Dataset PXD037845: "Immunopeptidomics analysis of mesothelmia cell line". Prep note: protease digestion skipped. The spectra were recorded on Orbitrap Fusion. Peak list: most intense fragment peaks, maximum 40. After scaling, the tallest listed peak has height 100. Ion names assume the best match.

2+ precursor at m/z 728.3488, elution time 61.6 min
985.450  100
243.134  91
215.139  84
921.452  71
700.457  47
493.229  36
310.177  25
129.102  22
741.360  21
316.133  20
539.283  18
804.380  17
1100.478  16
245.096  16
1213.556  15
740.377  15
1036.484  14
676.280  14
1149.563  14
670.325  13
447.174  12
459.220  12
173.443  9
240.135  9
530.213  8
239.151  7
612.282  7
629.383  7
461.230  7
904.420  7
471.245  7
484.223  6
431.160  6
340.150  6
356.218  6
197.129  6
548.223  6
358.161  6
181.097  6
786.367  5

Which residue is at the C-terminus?
Tyrosine, Y.

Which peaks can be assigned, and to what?
310.177  y2 +KY
539.283  y4 +TQ
670.325  y5 +M
741.360  y6 +A
985.450  y8 +PM(+15.99)
493.229  y8²⁺
1100.478  y9 +D
1213.556  y10 +L
243.134  b2 +LE
356.218  b3 +L
471.245  b4 +D
786.367  b7 +PM(+15.99)A
921.452  y8-CH4SO
461.230  y8-CH4SO²⁺
484.223  y8-H2O²⁺
1036.484  y9-CH4SO
1149.563  y10-CH4SO
215.139  a2
245.096  PM(+15.99) internal
316.133  PM(+15.99)A internal
340.150  ELD-H2O internal
358.161  ELD internal
431.160  DPM(+15.99)A internal
447.174  PM(+15.99)AM internal
548.223  PM(+15.99)AMT internal
676.280  PM(+15.99)AMTQ internal

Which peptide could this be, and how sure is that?
LELDPM(+15.99)AMTQKY
Confidence in the match: 99%

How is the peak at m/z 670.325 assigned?
Peak m/z 670.325 -> y5: the last 5 residues (MTQKY), charge 1+.

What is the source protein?
Splicing factor 3B subunit 2 (SF3B2, Q13435), residues 833 to 844.